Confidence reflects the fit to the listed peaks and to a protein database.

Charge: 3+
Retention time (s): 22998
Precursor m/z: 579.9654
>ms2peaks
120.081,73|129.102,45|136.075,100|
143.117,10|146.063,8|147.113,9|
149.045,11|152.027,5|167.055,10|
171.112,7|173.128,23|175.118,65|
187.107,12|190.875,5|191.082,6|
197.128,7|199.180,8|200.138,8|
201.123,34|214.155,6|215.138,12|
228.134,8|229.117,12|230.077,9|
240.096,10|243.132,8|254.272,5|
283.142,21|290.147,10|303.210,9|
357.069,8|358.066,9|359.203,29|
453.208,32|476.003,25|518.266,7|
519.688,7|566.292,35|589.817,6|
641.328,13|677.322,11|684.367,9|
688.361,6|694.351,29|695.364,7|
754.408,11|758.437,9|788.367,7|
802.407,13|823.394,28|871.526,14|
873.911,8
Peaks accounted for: 175.118 = y1 +R, 290.147 = y2 +D, 453.208 = y3 +Y, 566.292 = y4 +I, 694.351 = y5 +Q, 823.394 = y6 +E, 688.361 = b6, 802.407 = b7 +N, 677.322 = y5-NH3, 136.075 = immonium Y
Suggested sequence: KMSLIDNLEQIYDR
How sure: 99%
Runners-up: nothing close
Mass error: -1.4 ppm
Protein match: Uncharacterized protein (TRIADDRAFT_18691, B3RLI5)
Position in protein: 326-339

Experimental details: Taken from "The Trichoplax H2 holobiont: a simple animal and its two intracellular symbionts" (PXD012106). The sample was taken from Trichoplax sp. H2. Recorded for this sample: material: whole animals. The digest was prepared with trypsin. Spectra were recorded on Q Exactive using HCD fragmentation.